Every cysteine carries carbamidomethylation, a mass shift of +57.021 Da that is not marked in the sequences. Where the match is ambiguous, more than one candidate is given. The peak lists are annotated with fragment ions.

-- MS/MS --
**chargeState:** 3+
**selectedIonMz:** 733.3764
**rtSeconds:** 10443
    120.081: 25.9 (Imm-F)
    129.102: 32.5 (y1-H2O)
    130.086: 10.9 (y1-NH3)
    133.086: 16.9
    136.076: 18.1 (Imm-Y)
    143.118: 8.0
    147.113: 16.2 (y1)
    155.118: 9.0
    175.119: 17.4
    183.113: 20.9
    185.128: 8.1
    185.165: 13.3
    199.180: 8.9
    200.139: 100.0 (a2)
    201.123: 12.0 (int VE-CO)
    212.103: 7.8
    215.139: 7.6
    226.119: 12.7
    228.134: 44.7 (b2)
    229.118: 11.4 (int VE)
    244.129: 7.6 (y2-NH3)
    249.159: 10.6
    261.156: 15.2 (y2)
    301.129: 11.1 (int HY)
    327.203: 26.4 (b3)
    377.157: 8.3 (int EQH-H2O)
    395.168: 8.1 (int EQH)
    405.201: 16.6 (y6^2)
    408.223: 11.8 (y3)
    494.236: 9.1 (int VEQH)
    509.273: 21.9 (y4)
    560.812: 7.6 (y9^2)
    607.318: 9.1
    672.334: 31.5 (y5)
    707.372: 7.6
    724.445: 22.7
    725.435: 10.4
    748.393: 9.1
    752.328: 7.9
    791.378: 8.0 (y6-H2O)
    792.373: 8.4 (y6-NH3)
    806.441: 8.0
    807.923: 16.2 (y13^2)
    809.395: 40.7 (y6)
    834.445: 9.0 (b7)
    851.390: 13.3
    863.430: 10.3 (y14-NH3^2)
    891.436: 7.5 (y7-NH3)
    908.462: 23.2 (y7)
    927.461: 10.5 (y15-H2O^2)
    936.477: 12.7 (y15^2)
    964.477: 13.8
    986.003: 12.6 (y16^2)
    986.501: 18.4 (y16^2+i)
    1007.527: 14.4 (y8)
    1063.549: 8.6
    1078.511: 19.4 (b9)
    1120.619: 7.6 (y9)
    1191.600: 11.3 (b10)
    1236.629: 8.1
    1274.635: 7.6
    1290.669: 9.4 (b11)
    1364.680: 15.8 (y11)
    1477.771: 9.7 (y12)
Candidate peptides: {"NLVEQHIQ(deam)DIVVHYTFNK": 0.99}
Modifications: deamidation on Q8 | Chemical formula: C100H152N26O30 | Explained intensity: 73% | Protein: Dolichyl-diphosphooligosaccharide--protein glycosyltransferase subunit 1 (RPN1, P04843) | Position in protein: 415-432 | Protein's organism: Homo sapiens | Stretches of unproven order: N1-L2, E4-Q5, Q8-D9

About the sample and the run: Species of origin: Homo sapiens. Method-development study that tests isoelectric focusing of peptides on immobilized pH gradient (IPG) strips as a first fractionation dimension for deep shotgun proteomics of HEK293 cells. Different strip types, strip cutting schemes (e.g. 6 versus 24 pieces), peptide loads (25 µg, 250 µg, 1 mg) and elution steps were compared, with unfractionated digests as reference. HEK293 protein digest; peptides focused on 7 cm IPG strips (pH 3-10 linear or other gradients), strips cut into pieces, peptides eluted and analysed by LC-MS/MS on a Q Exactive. Sample details: run type: fraction series; strain: HEK293; material: cells; dose: 250 µg peptide; fraction: 05. Proteins were cut into peptides with trypsin. MS/MS fragmentation: HCD.